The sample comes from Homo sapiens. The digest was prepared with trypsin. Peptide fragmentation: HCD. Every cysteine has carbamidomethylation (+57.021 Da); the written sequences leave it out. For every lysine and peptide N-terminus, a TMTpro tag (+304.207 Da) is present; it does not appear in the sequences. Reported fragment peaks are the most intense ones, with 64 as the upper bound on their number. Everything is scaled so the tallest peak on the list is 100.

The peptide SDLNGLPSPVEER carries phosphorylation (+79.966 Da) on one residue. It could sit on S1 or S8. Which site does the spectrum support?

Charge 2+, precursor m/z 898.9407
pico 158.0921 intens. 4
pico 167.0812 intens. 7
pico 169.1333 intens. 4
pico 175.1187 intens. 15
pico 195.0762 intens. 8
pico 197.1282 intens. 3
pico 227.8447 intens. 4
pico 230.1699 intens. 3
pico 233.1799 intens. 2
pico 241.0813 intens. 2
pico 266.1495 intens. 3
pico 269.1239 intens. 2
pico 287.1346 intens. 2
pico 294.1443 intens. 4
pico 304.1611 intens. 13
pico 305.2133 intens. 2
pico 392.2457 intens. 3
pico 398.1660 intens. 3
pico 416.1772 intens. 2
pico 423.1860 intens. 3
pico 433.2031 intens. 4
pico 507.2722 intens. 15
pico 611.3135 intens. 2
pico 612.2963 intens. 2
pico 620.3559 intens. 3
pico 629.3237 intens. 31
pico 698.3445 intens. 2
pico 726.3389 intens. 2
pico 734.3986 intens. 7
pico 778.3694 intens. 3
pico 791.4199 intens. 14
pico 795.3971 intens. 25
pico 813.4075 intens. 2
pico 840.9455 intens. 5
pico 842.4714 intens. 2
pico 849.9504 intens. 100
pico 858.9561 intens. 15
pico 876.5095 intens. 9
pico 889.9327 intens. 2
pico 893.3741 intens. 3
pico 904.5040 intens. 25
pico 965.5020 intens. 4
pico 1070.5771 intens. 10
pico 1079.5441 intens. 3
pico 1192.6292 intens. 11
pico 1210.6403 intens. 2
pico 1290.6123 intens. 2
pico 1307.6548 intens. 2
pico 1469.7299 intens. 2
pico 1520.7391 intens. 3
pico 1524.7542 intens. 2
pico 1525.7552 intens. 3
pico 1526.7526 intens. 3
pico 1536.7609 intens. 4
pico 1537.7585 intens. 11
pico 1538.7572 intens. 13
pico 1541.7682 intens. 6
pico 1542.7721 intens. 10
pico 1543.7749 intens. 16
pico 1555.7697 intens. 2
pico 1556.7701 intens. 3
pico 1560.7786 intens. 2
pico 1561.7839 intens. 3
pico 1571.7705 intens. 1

The site of modification is S8; the peptide is SDLNGLPS[Phospho]PVEER. The modification must be on S8, not on S1, to fit b2+ at 507.2722, b5+ at 791.4199 and b6+ at 904.5040.

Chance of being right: 0.99
Fragment assignments: y1+ (175.1187), y2+ (304.1611), y3+ (433.2031), y5+ (629.3237), y7+ (893.3741), y11+ (1290.6123), b1+ (392.2457), b2+ (507.2722), b3+ (620.3559), b4+ (734.3986), b5+ (791.4199), b6+ (904.5040), y1-NH3+ (158.0921), y2-NH3+ (287.1346), y3-NH3+ (416.1772), y5-H2O+ (611.3135), y5-NH3+ (612.2963), y6-H3PO4+ (698.3445), y7-H3PO4+ (795.3971), y9-H3PO4+ (965.5020), y10-H3PO4+ (1079.5441), y11-H3PO4+ (1192.6292), y12-H3PO4+ (1307.6548), b8-H3PO4+ (1070.5771), a6+ (876.5095), p-H3PO4++ (849.9504), p-H2O++ (889.9327), int PV-CO (169.1333), int PV (197.1282), cleaved tag (305.2133)